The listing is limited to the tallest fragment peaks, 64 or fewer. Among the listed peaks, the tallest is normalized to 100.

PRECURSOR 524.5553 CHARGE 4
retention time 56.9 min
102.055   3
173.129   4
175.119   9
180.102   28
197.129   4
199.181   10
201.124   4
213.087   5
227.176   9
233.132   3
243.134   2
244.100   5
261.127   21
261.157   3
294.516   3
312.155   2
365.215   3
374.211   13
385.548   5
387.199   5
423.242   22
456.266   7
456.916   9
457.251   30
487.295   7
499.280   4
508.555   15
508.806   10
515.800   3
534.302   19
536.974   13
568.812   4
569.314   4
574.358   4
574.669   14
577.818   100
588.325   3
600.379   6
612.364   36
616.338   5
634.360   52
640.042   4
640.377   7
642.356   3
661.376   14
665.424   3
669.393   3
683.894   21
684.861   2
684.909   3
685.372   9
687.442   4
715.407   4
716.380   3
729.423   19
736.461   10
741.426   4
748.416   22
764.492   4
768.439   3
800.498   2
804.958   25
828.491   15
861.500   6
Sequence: LM[Oxidation]LLLEVISGERLPKPDR (90%)
Modified residues: oxidation on M2 | Theoretical neutral mass: 2094.1871 Da | Mass error: +2.4 ppm | Measured neutral mass: 2094.192 Da | Order taken from the database: G10-E11, R12-K15, P16-D17
Annotation:
E immonium	102.055
int(IS-CO)	173.129
y1	175.119
b2-CH4SO	197.129
int(LL-CO)	199.181
int(IS)	201.124
int(PD)	213.087
int(LL)	227.176
a2	233.132
int(LE)	243.134
b2	261.127
y7+++	294.516
b3	374.211
y10+++	385.548
y3	387.199
y11+++	423.242
y12+++	456.266
b4	487.295
y13+++	499.280
prec-CH4SO++++	508.555
prec-CH4SO++++ M+1	508.806
y9++	534.302
y14+++	536.974
y10-H2O++	568.812
y10-H2O++ M+1	569.314
y15+++	574.669
y10++	577.818
b5	600.379
y16+++	612.364
y11++	634.360
y17+++	661.376
b6-CH4SO	665.424
y12++	683.894
b6	729.423
y13++	748.416
b7-CH4SO	764.492
a7	800.498
y14++	804.958
b7	828.491
y15++	861.500

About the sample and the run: Biological source: Homo sapiens. Conditions of this sample: clinical group: histologically normal; time: adult; material: heart; extract: SDS-PAGE gel protein fractionation; method: gel fractionation, LTQ Orbitrap Velos; fraction: 05. Cleaved with trypsin. The spectra were recorded with HCD fragmentation.